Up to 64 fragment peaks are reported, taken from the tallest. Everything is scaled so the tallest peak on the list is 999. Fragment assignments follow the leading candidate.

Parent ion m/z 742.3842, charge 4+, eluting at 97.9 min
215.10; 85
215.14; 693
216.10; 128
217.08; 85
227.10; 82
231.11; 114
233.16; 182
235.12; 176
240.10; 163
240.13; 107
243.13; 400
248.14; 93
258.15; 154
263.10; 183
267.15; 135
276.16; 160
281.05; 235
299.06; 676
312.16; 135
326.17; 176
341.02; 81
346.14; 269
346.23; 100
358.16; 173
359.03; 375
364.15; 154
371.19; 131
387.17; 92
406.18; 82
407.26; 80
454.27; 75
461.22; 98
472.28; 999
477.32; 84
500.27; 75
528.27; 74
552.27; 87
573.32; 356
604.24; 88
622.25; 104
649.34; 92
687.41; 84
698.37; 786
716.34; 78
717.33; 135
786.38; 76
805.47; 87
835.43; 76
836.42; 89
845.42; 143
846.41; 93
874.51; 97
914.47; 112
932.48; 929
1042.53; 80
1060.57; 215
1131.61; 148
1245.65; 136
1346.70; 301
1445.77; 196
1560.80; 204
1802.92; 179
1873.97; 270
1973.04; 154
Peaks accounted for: 472.28 -> y4, 932.48 -> y8, 698.37 -> y6, 215.14 -> a2, 243.13 -> b2, 1346.70 -> y12, 1873.97 -> y17, 346.14 -> int FDT-H2O, 1060.57 -> y9, 1560.80 -> y14, 1445.77 -> y13, 263.10 -> int FD, 1802.92 -> y16, 235.12 -> int PH, 326.17 -> int EPV, 358.16 -> int IED, 276.16 -> y2, 364.15 -> int FDT, 1973.04 -> y18, 258.15 -> y2-H2O, 1131.61 -> y10, 845.42 -> y15++, 1245.65 -> y11, 371.19 -> b3, 216.10 -> int TN, 914.47 -> y8-H2O, 836.42 -> y15-H2O++, 552.27 -> int PEPVE, 217.08 -> int DT, 215.10 -> int DV, 227.10 -> int PE, 835.43 -> y7, 454.27 -> y4-H2O
Peptide: LEQFFDTIVAIEDVTNAKPHPEPVEK
Conf.: 0.99
Modified residues: none; Calculated monoisotopic mass: 2965.5073 Da; Precursor mass error: +0.1 ppm; Explained intensity: 65%; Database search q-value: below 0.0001; From protein: Pyrophosphatase PpaX (ppaX, A0A0B6ARK3); Residues: 121-146; Protein's organism: Priestia megaterium; Observed mass: 2965.508 Da

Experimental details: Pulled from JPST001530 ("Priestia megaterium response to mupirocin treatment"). The material is from Priestia megaterium NBRC 15308 = ATCC 14581. Recorded for this sample: strain: NBRC 15308 (ATCC 14581). Digestion was done with trypsin. Instrument = Q Exactive.